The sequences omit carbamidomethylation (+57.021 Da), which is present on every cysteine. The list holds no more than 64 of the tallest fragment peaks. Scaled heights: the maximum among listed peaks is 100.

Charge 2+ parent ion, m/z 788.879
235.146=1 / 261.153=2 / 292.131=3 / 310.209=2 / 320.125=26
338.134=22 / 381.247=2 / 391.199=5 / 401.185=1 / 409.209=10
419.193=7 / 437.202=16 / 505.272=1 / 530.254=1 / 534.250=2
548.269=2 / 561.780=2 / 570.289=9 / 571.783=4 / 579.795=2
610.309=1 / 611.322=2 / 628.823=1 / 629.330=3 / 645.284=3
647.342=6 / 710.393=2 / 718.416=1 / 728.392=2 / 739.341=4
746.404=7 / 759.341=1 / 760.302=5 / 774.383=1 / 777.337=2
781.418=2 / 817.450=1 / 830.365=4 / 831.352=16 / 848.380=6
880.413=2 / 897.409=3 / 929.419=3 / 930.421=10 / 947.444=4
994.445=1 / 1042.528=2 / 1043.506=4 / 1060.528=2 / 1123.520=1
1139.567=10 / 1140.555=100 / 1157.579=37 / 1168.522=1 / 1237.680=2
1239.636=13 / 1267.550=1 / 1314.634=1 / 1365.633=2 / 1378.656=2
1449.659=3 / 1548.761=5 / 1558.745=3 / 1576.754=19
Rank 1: SSYVPLVAN(-nh3)DSAENK - likely
Measured neutral mass: 1575.743 Da
Peak assignments:
1140.56: y11
320.13: b3-18
338.13: b3
1576.75: precursor
437.20: b4
831.35: y8
1239.64: y12
409.21: a4
930.42: y9
419.19: b4-18
746.40: b7
647.34: b6
760.30: y7
1043.51: y10
645.28: y6-18
629.33: b6-18
728.39: b7-18
548.27: y5
561.78: y11-18^2
534.25: b5
261.15: y2
718.42: a7
530.25: y5-18
817.45: b8
1123.52: y11-17

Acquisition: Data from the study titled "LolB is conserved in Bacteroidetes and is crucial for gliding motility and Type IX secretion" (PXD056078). Species of origin: Flavobacterium johnsoniae. Protease used: trypsin. Data were collected on timsTOF Pro.